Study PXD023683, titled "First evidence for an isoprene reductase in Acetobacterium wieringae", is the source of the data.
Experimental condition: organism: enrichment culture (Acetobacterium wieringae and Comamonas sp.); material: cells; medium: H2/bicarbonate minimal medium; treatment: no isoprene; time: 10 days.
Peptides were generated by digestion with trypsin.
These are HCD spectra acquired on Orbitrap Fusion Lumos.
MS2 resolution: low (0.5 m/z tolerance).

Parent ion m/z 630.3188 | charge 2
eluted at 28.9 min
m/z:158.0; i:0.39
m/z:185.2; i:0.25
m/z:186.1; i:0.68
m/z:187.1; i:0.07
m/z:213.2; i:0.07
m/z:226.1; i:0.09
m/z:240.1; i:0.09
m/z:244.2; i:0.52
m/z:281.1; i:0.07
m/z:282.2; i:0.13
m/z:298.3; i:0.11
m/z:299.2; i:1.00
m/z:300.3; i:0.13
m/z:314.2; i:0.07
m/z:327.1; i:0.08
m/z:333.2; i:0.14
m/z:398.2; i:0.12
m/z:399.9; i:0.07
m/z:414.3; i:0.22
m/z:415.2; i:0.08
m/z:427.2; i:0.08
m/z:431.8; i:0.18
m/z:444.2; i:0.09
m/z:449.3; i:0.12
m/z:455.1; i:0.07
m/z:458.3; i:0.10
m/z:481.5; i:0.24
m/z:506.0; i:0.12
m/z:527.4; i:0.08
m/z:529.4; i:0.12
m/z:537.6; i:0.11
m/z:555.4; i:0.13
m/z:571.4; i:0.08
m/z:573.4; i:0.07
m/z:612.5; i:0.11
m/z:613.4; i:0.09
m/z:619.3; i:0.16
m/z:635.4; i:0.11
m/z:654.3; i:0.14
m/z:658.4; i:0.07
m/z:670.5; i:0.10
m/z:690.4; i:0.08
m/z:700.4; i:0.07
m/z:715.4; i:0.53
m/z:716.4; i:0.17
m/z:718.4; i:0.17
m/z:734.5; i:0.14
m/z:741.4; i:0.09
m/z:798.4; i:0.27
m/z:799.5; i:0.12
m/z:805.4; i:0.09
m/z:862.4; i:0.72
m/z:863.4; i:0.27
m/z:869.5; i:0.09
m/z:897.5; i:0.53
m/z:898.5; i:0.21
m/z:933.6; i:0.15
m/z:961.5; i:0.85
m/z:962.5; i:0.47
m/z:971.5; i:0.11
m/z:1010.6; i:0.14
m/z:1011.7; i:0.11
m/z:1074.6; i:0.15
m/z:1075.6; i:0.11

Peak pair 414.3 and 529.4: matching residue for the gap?
The gap equals 115.1 and corresponds to aspartate (D), which has a residue mass of 115.0.

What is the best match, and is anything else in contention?
NAIVM(ox)GEDGLPK
P(correct): 99%

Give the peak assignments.
y2: 244.2
y4: 414.3
y5: 529.4
y6: 658.4
y7: 715.4
y8: 862.4
y8++: 431.8
y9: 961.5
y9++: 481.5
y10: 1074.6
y11++: 573.4
b2: 186.1
b3: 299.2
b4: 398.2
y2-H2O: 226.1
b3-H2O: 281.1
b3-NH3: 282.2
b5-H2O: 527.4
a2: 158.0
y4 M+1: 415.2
y7 M+1: 716.4
y8 M+1: 863.4
y9 M+1: 962.5
y10 M+1: 1075.6

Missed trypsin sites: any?
No missed sites.

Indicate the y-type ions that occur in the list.
y2, y4, y5, y6, y7, y8, y9, y10 and y11.